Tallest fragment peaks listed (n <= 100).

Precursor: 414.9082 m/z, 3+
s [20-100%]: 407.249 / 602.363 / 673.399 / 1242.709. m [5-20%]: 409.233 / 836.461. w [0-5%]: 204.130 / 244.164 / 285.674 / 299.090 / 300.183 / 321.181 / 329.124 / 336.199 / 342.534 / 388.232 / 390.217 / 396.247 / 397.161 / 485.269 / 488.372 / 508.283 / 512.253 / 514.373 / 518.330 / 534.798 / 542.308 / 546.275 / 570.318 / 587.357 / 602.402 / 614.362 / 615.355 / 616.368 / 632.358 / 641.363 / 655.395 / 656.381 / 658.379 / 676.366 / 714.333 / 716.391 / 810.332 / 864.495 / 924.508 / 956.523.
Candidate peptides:
* RLHYAK(hib)NVR | high
Elemental formula: C55H91N19O14
Monoisotopic mass: 1241.6993 Da
Precursor error: +2.8 ppm
Bonds covered: 6 of 8
Organism: Mus musculus
Measured neutral mass: 1241.703 Da
Residues the ladder does not order: R1-H3
Annotated peaks:
b3(2+) 204.13
b5(2+) 321.18
y3 388.23
b3 407.25
precursor-NH3(3+) 409.23
b7(2+) 485.27
b8(2+) 534.80
b4 570.32
y4 602.36
b5 641.36
y5-NH3 656.38
y5 673.40
y6 836.46
precursor 1242.71

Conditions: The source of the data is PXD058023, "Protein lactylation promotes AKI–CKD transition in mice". This sample is of Mus musculus origin. Enzyme: trypsin. The instrument used was timsTOF Pro. Processing: isotope clusters collapsed and converted to charge 1; other peaks left as measured.